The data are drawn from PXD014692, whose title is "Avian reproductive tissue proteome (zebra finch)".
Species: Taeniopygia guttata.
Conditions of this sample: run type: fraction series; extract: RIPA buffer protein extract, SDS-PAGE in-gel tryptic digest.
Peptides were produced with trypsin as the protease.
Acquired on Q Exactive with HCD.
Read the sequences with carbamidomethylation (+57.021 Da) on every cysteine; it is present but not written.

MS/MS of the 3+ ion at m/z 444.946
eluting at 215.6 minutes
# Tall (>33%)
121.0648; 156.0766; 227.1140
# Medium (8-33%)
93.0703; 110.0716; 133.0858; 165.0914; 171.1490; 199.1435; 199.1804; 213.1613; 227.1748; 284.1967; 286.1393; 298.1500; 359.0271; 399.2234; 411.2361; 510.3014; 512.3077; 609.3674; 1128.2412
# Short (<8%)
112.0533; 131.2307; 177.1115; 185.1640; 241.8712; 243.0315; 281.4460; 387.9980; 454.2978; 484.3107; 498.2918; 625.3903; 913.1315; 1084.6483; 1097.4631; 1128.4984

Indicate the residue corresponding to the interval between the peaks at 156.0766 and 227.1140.
Here the gap is 71.0374, a match for alanine (A) with its residue mass of 71.0371.

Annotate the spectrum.
110.07 H immonium; 156.08 y1; 171.15 int VV-CO; 185.16 int LV-CO; 199.14 int VV; 199.18 a2; 213.16 int LV; 227.11 y2; 227.17 b2; 284.20 b3; 286.14 int LGD; 298.15 y3; 399.22 b4; 411.24 y4; 484.31 a5; 510.30 y5; 512.31 b5; 609.37 y6; 625.39 b6

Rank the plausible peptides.
LLGDILVVVLAAH
Assignment confidence: firm
Close rivals: n/a

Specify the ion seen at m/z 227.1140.
At m/z 227.1140: y2, corresponding to the last 2 residues (AH), charge 1+.